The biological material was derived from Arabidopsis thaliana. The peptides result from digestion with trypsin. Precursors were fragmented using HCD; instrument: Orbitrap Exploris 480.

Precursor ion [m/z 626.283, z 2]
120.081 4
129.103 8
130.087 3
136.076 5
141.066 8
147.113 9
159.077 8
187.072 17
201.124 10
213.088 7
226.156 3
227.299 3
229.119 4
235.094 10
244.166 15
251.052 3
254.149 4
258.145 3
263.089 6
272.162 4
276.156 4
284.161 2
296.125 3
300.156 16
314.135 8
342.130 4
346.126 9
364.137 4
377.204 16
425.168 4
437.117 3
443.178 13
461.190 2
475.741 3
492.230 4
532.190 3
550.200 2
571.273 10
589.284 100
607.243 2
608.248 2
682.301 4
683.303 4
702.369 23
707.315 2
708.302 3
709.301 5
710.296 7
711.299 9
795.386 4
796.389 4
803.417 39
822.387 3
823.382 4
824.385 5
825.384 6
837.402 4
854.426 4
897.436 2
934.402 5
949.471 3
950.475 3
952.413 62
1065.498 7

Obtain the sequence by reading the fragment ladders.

The precursor, m/z 626.283 with charge state 2+, has neutral mass 1250.551 Da.

Here is the y series, read from the C-terminus and starting from water plus a proton (19.018):
y1 147.113: +128.095 = K
y2 276.156: +129.043 = E
y3 377.204: +101.048 = T
y4 492.230: +115.026 = D
y5 589.284: +97.054 = P
y6 702.369: +113.085 = L/I
y7 803.417: +101.048 = T
y8 952.413: +148.996 = C(+45.99)
y9 1065.498: +113.085 = L/I
MH+ minus the last y ion: 186.06 = maybe W, or A + D, or E + G; order not shown

b-ion ladder, read starting at the N-terminus, from a single proton (1.007):
b(n) 187.072: +186.065 = maybe W, or A + D, or E + G; order not shown
b(n) 300.156: +113.084 = L/I
b(n) 550.200: +250.044 = maybe C(+45.99) + T; order not shown

What the steps support is [186.065]LC[+45.9877]TLPDTEK; they leave the rest open. Mass does not tell L from I, so L stands for either.

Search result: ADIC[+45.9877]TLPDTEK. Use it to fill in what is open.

The gap of 186.065 is AD, calculated 186.064.
Total: 1250.552 Da calculated, 1250.551 Da from the precursor.

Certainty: firm, 99%
Assigned peaks: [(129.103, "y1-H2O"), (130.087, "y1-NH3"), (147.113, "y1"), (159.077, "a2"), (187.072, "b2"), (201.124, "int(DI-CO)"), (213.088, "int(PD)"), (229.119, "int(DI)"), (235.094, "int(IC[+45.9877]-CO)"), (251.052, "int(C[+45.9877]T)"), (258.145, "y2-H2O"), (263.089, "int(IC[+45.9877])"), (272.162, "a3"), (276.156, "y2"), (296.125, "int(PDT-H2O)"), (300.156, "b3"), (314.135, "int(PDT)"), (346.126, "int(DTE)"), (364.137, "int(IC[+45.9877]T)"), (377.204, "y3"), (443.178, "int(PDTE)"), (461.190, "int(C[+45.9877]TLP)"), (492.230, "y4"), (532.190, "b5-H2O"), (550.200, "b5"), (571.273, "y5-H2O"), (589.284, "y5"), (702.369, "y6"), (803.417, "y7"), (934.402, "y8-H2O"), (952.413, "y8"), (1065.498, "y9")]